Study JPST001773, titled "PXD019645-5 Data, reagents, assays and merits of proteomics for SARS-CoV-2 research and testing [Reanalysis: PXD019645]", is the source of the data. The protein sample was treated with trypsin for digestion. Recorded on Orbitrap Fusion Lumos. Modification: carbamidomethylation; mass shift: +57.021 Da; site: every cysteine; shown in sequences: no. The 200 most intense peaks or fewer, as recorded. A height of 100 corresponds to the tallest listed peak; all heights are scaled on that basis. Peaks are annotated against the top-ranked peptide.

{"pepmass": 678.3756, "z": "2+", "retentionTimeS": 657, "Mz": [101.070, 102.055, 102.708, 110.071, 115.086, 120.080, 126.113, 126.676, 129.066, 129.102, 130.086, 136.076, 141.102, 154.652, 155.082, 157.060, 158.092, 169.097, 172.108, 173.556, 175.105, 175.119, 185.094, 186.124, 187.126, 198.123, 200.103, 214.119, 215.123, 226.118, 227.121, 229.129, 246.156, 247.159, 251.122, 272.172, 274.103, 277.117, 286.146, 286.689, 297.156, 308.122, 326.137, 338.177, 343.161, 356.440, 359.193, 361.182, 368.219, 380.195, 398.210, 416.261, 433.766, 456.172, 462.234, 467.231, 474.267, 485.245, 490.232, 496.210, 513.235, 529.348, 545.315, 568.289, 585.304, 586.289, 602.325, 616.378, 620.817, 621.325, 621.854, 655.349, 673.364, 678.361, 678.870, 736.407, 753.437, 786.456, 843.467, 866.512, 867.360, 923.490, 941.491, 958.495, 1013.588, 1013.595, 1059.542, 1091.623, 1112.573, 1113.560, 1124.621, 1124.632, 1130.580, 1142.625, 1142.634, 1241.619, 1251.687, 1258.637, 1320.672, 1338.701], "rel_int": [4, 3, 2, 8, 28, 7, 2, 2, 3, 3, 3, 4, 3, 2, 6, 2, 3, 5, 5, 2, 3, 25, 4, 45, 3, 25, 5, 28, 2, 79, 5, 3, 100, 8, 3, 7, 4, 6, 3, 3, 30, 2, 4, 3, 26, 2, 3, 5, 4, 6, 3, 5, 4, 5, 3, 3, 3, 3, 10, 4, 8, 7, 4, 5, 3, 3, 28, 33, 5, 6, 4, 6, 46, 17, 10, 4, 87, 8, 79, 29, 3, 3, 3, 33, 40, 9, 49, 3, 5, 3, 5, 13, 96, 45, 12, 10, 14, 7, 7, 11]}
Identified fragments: imm Q 101.07; imm E 102.06; imm H 110.07; imm F 120.08; y1-NH3 158.09; y1 175.12; a2 186.12; a2 M+1 187.13; b2 214.12; b2 M+1 215.12; b3-NH3 326.14; b3 343.16; y6-H2O++ 368.22; y3 416.26; y7++ 433.77; b8-NH3++ 462.23; b4 490.23; y4 529.35; b5-H2O 585.30; b5-NH3 586.29; y5 616.38; y6-NH3 736.41; y6 753.44; y7 866.51; y8 1013.59; y9-H2O 1124.62; y9 1142.63
Shortlist:
1) NVEFIHSLLQR [0.99]
Mods: none; Elemental formula: C61H98N18O17; Precursor error: +0.7 ppm; Intensity explained: 30%; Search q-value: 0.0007; Residues the ladder does not order: N1-V2, L9-Q10